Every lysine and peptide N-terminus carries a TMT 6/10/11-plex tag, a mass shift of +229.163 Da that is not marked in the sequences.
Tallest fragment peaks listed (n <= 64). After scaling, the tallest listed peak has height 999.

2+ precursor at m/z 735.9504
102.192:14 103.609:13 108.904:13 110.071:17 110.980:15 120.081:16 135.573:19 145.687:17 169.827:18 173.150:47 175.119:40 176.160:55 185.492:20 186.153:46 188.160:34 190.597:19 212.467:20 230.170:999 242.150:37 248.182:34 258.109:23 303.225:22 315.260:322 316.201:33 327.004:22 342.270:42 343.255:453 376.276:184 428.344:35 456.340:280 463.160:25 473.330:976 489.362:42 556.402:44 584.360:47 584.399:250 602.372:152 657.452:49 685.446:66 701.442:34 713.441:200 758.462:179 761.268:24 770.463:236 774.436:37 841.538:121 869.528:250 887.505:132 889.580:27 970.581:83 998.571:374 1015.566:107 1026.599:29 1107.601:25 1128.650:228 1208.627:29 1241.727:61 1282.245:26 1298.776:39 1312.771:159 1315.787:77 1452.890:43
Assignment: ILQEGVEPK (prob. 99%)
Mods: only the fixed ones; Elemental formula: C61[13C]8H117N13[15N]2O19; Precursor mass error: +0.2 ppm; Bond coverage: 8 of 8; Precursor neutral mass: 1469.886 Da
Labelled peaks:
102.192 14 unknown
103.609 13 unknown
108.904 13 unknown
110.071 17 unknown
110.980 15 unknown
120.081 16 unknown
135.573 19 unknown
145.687 17 unknown
169.827 18 unknown
173.150 47 unknown
175.119 40 unknown
176.160 55 unknown
185.492 20 unknown
186.153 46 unknown
188.160 34 unknown
190.597 19 unknown
212.467 20 unknown
230.170 999 tag ion
242.150 37 LQ internal
248.182 34 unknown
258.109 23 QE internal
303.225 22 unknown
315.260 322 a1
316.201 33 unknown
327.004 22 unknown
342.270 42 unknown
343.255 453 b1
376.276 184 y1
428.344 35 a2
456.340 280 b2
463.160 25 unknown
473.330 976 y2
489.362 42 unknown
556.402 44 a3
584.360 47 y3-18
584.399 250 b3
602.372 152 y3
657.452 49 unknown
685.446 66 a4
701.442 34 y4
713.441 200 b4
758.462 179 y5
761.268 24 unknown
770.463 236 b5
774.436 37 unknown
841.538 121 a6
869.528 250 b6
887.505 132 y6
889.580 27 unknown
970.581 83 a7
998.571 374 b7
1015.566 107 y7
1026.599 29 unknown
1107.601 25 unknown
1128.650 228 y8
1208.627 29 unknown
1241.727 61 unknown
1282.245 26 unknown
1298.776 39 unknown
1312.771 159 unknown
1315.787 77 unknown
1452.890 43 unknown

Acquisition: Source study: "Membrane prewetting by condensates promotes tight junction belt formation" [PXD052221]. The sample analysed here came from Canis lupus familiaris. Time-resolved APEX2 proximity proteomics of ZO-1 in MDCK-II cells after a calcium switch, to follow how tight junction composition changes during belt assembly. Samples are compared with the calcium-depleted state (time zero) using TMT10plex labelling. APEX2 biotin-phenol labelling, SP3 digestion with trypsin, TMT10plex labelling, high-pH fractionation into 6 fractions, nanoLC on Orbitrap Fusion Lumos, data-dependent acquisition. Conditions of this sample: strain: MDCK-II. Enzymatic digestion was performed using trypsin. The data come from Orbitrap Fusion Lumos.